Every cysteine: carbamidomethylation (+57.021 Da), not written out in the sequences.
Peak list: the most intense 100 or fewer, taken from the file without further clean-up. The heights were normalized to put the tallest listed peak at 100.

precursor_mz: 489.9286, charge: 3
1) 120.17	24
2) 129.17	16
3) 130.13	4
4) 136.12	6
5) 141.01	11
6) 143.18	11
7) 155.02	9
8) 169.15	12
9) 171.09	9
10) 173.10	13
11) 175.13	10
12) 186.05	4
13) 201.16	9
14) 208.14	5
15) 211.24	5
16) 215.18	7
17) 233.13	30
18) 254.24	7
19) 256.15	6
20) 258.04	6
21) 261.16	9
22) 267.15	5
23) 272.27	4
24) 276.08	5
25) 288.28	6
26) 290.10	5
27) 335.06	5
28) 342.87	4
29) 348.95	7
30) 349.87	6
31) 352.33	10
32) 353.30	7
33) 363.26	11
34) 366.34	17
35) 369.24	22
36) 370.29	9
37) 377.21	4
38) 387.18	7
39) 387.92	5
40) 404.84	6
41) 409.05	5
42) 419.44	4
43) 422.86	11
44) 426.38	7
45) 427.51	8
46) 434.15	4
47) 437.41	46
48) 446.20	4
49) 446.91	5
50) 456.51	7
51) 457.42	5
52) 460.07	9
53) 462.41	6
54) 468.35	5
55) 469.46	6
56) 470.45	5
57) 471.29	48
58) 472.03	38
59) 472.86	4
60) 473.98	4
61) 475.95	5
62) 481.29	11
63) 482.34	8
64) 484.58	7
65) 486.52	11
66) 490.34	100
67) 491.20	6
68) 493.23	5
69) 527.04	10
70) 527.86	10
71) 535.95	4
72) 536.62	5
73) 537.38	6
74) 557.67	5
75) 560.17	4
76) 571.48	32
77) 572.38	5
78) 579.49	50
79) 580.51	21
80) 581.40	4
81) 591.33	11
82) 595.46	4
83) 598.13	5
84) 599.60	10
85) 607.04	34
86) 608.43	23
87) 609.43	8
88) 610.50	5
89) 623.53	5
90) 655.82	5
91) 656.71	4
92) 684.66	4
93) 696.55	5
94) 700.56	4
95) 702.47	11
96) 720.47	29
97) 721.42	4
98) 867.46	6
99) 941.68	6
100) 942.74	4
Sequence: TGPAAEPAGHPLPPR (confident, 99%)
Modified residues: none | Chemical formula: C65H102N20O19 | Monoisotopic mass: 1466.7630 Da | Precursor mass error: +0.7 ppm | Share of listed intensity explained: 29% | Cleavages seen: 11 of 14 | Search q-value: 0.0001
Fragment matches:
  175.13 y1
  256.15 b3
  272.27 y2
  369.24 y3
  387.18 y7(2+)
  422.86 y8(2+)
  437.41 y13(3+)
  471.29 y9(2+)
  527.04 y10-H2O(2+) or b6
  535.95 y10(2+)
  571.48 y11(2+)
  579.49 y5
  580.51 y5 M+1
  607.04 y12(2+)
  941.68 y9
  942.74 y9 M+1

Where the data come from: organism=Methylorubrum extorquens PA1. The sample: strain: PA1; material: bacterial cells. The sample was digested using trypsin. Spectra were acquired by HCD fragmentation; the instrument was Orbitrap Fusion. Low-resolution MS/MS; allow 0.5 m/z on fragment masses.